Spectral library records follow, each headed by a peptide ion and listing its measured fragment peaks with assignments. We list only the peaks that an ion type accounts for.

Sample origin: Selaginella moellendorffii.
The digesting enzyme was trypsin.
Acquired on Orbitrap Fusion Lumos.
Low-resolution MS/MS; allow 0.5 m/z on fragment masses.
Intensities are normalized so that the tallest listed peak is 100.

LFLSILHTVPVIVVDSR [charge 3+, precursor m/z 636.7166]
1220.9 [17] <b11>
1025.8 [52] <b9 13C>
1024.8 [70] <b9>
885.8 [39] <y8 13C>
884.8 [90] <y8>
824.8 [38] <b7 or y15++>
787.7 [14] <y7>
768.4 [16] <y14++>
766.7 [25] <b14++>
717.3 [32] <b13++>
689.6 [16] <y6 13C>
688.5 [36] <y6>
667.8 [35] <b12++>
575.5 [32] <y5>
561.6 [21] <b10++>
513.0 [58] <b9++>
476.4 [25] <y4>
443.0 [100] <y8++>
262.3 [15] <y2>
Assignment confidence: near certain

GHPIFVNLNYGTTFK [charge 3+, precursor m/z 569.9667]
992.8 [10] <b9>
943.7 [17] <y8>
926.6 [12] <y8-NH3>
878.7 [20] <b8>
831.6 [38] <y7 13C>
830.6 [100] <y7>
781.7 [10] <b14++>
766.6 [19] <b7 13C>
765.6 [49] <b7>
757.7 [22] <y13++>
717.5 [28] <y6 13C>
716.6 [78] <y6>
651.5 [27] <b6>
578.6 [9] <b10++>
554.4 [28] <y5 13C>
553.4 [93] <y5>
529.5 [21] <y9++>
497.0 [70] <b9++>
472.5 [29] <y8++>
440.0 [93] <b8++>
415.9 [17] <y7++>
383.3 [21] <b7++>
326.4 [12] <b6++>
Assignment confidence: near certain

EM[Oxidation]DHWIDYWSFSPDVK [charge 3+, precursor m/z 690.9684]
1107.7 [18] <b8 13C>
1106.7 [32] <b8>
966.7 [9] <y8 13C>
965.7 [20] <y8>
963.3 [27] <b15++ or y15-NH3++>
954.1 [13] <b15-H2O++>
943.6 [11] <b7>
913.4 [10] <b14++>
904.6 [14] <b14-H2O++>
807.7 [26] <b12++>
780.5 [36] <y7 13C>
779.6 [100] <y7>
764.1 [11] <b11++>
681.5 [38] <b10-H2O++>
679.3 [59] <y11++>
647.0 [78] <b9++>
638.1 [20] <b9-H2O++>
553.9 [16] <b8++>
546.3 [10] <y5 13C>
545.5 [31] <y5>
483.4 [13] <y8++>
458.4 [19] <y4>
Assignment confidence: near certain

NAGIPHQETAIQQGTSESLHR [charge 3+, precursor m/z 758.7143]
1132.8 [3] <b11>
1045.4 [8] <y19++>
1019.8 [3] <b10>
1016.7 [3] <y18++>
1014.8 [5] <y9>
960.3 [100] <y17++>
887.6 [3] <y8 13C>
886.6 [7] <y8>
843.3 [3] <y15++>
829.7 [2] <y7>
728.6 [3] <y6>
640.7 [10] <y17+++>
Assignment confidence: near certain

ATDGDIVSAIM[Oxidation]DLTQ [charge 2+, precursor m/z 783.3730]
1419.9 [28] <b14>
1318.9 [20] <b13>
993.8 [25] <y9>
894.7 [100] <y8>
830.6 [20] <b9>
759.7 [21] <b8>
736.6 [55] <y6>
672.6 [63] <b7>
623.5 [33] <y5>
573.5 [20] <b6>
Assignment confidence: near certain